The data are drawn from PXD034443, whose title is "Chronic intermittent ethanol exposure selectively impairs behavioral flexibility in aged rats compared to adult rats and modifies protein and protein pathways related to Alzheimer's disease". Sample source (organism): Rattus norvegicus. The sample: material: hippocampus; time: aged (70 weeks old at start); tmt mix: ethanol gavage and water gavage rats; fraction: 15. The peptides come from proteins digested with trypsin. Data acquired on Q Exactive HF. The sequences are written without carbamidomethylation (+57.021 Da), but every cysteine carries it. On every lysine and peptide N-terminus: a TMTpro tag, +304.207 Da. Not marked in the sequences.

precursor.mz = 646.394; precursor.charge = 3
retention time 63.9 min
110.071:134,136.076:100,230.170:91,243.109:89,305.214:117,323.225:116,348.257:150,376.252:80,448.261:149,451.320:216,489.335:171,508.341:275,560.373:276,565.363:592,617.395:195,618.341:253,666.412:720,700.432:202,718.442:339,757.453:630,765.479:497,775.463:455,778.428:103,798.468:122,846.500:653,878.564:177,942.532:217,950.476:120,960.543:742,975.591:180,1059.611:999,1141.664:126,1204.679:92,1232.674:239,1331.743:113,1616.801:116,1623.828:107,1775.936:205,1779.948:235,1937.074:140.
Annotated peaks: 451.320 -> y1 +K | 508.341 -> y2 +G | 565.363 -> y3 +G | 666.412 -> y4 +T | 765.479 -> y5 +V | 878.564 -> y6 +I | 376.252 -> b1 +A | 489.335 -> b2 +I | 560.373 -> b3 +A | 617.395 -> b4 +G | 718.442 -> b5 +T | 775.463 -> b6 +G | 846.500 -> b7 +A | 960.543 -> b8 +N | 1059.611 -> b9 +V | 700.432 -> b5-H2O | 757.453 -> b6-H2O | 942.532 -> b8-H2O | 348.257 -> a1 | 243.109 -> int GAN | 305.214 -> tag ion
Leading candidate: AIAGTGANVIVTGGK
Conf.: very strong, 99%
Could also be: n/a
Monoisotopic mass: 1936.1603 Da
Intensity explained: 74%
Bond coverage: 14 of 14
From protein: T-complex protein 1 subunit theta (Cct8, D4ACB8)
Organism: Rattus norvegicus